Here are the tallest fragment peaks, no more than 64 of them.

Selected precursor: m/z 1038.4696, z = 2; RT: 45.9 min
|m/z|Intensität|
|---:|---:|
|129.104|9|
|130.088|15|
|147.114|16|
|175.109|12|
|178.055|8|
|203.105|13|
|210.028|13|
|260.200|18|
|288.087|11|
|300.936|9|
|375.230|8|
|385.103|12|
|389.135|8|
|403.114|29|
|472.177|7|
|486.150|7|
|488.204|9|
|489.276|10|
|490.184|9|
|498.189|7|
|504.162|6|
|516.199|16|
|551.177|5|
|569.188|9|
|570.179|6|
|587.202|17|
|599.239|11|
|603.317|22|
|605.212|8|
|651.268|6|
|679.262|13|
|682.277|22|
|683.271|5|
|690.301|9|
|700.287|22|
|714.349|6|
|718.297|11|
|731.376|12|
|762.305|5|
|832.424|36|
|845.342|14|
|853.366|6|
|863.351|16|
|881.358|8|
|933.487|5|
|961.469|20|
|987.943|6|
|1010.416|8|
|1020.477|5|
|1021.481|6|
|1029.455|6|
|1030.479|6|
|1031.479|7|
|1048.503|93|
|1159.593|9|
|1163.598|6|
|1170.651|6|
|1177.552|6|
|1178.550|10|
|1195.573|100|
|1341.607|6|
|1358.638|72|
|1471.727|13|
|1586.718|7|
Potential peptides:
* TTN[Deamidated]GDDLYFSETQNNDLK [0.95]
Formula: C87H130N22O37; Precursor error: +13.4 ppm; Share of listed intensity explained: 75%; Observed mass: 2074.925 Da
Identified fragments: y1-H2O at 129.104 | y1-NH3 at 130.088 | y1 at 147.114 | a2 at 175.109 | b2 at 203.105 | y2 at 260.200 | N[Deamidated]GD internal at 288.087 | y3 at 375.230 | TN[Deamidated]GD internal at 389.135 | N[Deamidated]GDD internal at 403.114 | b5-H2O at 472.177 | y4 at 489.276 | b5 at 490.184 | b6-H2O at 587.202 | y5 at 603.317 | b6 at 605.212 | a7 at 690.301 | b7-H2O at 700.287 | y6-NH3 at 714.349 | b7 at 718.297 | y6 at 731.376 | y7 at 832.424 | a8 at 853.366 | b8-H2O at 863.351 | b8 at 881.358 | y8 at 961.469 | y17^2 at 987.943 | b9-H2O at 1010.416 | parent-H2O^2 at 1029.455 | y9-NH3 at 1031.479 | y9 at 1048.503 | y10-H2O at 1177.552 | y10-NH3 at 1178.550 | y10 at 1195.573 | y11-NH3 at 1341.607 | y11 at 1358.638 | y12 at 1471.727

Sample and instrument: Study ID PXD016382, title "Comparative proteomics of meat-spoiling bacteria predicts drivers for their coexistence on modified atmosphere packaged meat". The sample: material: bacterial cells; medium: meat simulation medium; time: exponential growth phase. The protein sample was treated with trypsin for digestion. Instrument and fragmentation method: Q Exactive HF-X, HCD.